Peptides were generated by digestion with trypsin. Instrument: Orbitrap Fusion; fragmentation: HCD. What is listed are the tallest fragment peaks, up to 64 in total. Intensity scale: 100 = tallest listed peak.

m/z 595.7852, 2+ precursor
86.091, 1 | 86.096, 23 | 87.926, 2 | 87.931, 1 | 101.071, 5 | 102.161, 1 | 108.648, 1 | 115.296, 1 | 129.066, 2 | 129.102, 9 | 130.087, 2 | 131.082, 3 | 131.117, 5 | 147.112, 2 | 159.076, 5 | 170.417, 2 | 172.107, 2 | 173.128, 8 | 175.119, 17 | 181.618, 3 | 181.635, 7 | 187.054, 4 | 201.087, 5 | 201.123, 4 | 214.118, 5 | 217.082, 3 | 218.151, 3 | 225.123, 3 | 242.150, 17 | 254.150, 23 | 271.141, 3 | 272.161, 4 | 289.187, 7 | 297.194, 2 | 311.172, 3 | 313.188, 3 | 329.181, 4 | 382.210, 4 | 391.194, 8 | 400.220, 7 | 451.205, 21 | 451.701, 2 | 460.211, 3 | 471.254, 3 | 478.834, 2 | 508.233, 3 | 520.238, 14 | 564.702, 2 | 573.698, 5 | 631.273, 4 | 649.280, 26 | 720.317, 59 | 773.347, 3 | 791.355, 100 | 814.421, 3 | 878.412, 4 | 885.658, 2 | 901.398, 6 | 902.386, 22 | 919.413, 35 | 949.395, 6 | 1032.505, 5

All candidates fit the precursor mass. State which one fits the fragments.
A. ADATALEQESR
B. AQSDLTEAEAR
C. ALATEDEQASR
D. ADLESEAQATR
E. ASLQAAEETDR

Answer E: ASLQAAEETDR.

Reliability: 0.99
Interpreted peaks: y7 = 791.355, y6 = 720.317, y8 = 919.413, y5 = 649.280, b3-H2O = 254.150, immonium L/I = 86.096, y8-NH3 = 902.386, y8-H2O^2+ = 451.205, y1 = 175.119, int LQ = 242.150, y4 = 520.238, int SL-CO = 173.128, y3 = 391.194, b4 = 400.220, y8-H2O = 901.398, b2 = 159.076, int AE = 201.087, immonium Q = 101.071, y9 = 1032.505, int SL = 201.123, int SLQ = 329.181, b4-H2O = 382.210, y5-H2O = 631.273, b3 = 272.161, b5 = 471.254, y9-NH3^2+ = 508.233, a2 = 131.082, int LQA = 313.188, int SLQ-H2O = 311.172, int QAA = 271.141, y8^2+ = 460.211, y7-H2O = 773.347, int TD = 217.082, y8-NH3^2+ = 451.701